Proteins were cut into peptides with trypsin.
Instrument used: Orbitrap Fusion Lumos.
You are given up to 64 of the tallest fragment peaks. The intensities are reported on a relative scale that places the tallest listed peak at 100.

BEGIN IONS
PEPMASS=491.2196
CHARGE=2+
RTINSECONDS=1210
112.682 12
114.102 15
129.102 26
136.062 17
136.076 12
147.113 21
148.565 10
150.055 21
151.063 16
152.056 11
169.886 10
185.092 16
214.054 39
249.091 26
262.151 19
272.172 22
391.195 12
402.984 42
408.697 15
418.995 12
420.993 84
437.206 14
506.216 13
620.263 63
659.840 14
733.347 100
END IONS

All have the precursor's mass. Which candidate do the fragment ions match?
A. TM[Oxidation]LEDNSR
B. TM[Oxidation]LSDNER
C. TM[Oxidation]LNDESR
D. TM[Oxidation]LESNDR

C, which is TM[Oxidation]LNDESR.

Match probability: 99%
Annotation: 733.347 [y6], 620.263 [y5], 249.091 [b2], 262.151 [y2], 185.092 [b2-CH4SO], 506.216 [y4], 391.195 [y3]